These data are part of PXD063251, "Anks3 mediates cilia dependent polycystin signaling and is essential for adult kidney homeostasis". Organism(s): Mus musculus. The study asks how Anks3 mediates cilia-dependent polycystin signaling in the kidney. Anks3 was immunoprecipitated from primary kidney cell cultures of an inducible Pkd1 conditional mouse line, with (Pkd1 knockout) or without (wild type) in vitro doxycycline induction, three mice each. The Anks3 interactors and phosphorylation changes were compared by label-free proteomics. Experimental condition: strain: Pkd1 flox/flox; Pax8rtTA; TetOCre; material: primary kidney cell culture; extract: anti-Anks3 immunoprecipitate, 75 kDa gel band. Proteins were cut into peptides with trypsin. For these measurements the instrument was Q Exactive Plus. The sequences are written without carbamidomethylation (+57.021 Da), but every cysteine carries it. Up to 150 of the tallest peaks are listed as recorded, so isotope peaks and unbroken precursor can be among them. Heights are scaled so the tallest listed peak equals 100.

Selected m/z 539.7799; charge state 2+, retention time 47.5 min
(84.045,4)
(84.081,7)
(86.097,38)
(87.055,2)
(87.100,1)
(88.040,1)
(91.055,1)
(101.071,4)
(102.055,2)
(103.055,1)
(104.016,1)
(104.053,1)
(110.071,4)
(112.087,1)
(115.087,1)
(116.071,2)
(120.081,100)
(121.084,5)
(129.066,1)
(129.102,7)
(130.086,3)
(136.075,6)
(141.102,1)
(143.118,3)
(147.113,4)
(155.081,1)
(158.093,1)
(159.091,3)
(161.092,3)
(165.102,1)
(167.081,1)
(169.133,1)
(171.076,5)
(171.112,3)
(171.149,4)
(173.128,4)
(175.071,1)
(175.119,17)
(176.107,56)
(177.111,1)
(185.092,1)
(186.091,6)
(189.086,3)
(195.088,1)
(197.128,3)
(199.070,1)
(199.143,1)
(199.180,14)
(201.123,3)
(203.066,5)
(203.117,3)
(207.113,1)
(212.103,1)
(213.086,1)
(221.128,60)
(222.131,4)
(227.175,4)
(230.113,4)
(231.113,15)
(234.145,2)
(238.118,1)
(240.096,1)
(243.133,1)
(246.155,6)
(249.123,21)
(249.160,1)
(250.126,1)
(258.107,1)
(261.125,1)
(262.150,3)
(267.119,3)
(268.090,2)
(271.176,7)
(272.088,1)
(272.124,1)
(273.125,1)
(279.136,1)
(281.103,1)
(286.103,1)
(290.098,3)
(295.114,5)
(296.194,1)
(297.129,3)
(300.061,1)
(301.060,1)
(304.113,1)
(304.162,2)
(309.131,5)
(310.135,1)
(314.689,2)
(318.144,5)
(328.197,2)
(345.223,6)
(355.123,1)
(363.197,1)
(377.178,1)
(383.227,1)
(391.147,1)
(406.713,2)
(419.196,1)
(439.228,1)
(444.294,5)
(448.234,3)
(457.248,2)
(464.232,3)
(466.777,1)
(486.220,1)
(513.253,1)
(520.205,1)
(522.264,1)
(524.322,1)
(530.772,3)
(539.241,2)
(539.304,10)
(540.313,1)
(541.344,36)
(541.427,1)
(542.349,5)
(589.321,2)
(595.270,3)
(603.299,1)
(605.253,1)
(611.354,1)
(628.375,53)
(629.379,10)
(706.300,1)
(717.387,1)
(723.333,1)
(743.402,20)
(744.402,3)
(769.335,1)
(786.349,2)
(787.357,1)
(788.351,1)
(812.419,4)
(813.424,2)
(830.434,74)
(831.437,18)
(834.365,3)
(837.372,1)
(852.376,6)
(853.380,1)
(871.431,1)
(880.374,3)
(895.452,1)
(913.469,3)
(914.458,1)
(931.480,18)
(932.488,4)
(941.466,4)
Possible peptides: {"FTSDSPVVAR": "almost certain, 99%"}
Modifications: none; Formula: C47H75N13O16; Calculated mass: 1077.5455 Da; Mass error: -0.2 ppm; Share of listed intensity explained: 60%; Backbone bonds with an ion: 9 of 9; Observed mass: 1077.545 Da; Residues the ladder does not order: none
Ions assigned:
120.08  immonium F
830.43  y8
221.13  a2
628.38  y6
249.12  b2
743.40  y7
831.44  y8 iso1
931.48  y9
175.12  y1
231.11  b2-H2O
629.38  y6 iso1
271.18  y5++
246.16  y2
345.22  y3
444.29  y4
121.08  immonium F iso1
171.08  int. TS-H2O
203.07  int. SD
318.14  b3-H2O
812.42  y8-H2O
932.49  y9 iso1
222.13  a2 iso1
171.15  int. VV-CO
189.09  int. TS
744.40  y7 iso1
161.09  int. TS-CO
197.13  int. PV
290.10  int. SDS
530.77  precursor-H2O++
913.47  y9-H2O
143.12  int. VA-CO
171.11  int. VA
328.20  y3-NH3
314.69  y6++
406.71  y8-H2O++
813.42  y8-H2O iso1
185.09  int. SP
611.35  y6-NH3
250.13  b2 iso1
158.09  y1-NH3
175.07  int. SD-CO
524.32  y5-NH3
286.10  int. TSD-H2O
296.19  int. PVV
169.13  int. PV-CO
88.04  immonium D
112.09  immonium R-NH3
199.14  int. VV
391.15  int. TSDS
304.11  int. TSD
363.20  y7-H2O++
272.09  int. SDS-H2O
167.08  int. SP-H2O
383.23  int. SPVV
520.21  b5-H2O
914.46  y9-NH3